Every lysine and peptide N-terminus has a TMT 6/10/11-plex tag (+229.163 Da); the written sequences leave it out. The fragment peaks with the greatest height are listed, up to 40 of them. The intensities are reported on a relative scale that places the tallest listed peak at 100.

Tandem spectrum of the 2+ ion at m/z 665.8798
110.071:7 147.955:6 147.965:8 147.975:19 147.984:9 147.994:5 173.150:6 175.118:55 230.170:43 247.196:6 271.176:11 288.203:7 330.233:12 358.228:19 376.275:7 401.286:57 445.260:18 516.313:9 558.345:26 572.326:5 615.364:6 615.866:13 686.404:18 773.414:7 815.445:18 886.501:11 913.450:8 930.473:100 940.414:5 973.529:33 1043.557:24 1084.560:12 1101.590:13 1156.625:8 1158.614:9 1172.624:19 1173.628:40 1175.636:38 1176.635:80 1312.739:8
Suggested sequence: QSLQEDLLR, probability 99%
Mods: only the fixed ones; Precursor mass error: -0.4 ppm; Cleavages seen: 8 of 8; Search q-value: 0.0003; Precursor neutral mass: 1329.745 Da; Order taken from the database: none
Ions assigned:
- y1, 175.118
- y2, 288.203
- y3, 401.286
- y4, 516.313
- y6, 773.414
- y7, 886.501
- y8, 973.529
- b1, 358.228
- b2, 445.260
- b3, 558.345
- b4, 686.404
- b5, 815.445
- b6, 930.473
- b7, 1043.557
- y2-NH3, 271.176
- b6-NH3, 913.450
- a1, 330.233
- whole tag, 230.170

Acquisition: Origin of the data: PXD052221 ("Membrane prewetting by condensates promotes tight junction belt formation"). This one is from Canis lupus familiaris. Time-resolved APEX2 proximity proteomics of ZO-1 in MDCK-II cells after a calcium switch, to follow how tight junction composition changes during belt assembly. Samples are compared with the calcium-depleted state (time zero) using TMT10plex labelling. Sample conditions: strain: MDCK-II. Protease used: trypsin. What were the spectra measured on? Orbitrap Fusion Lumos.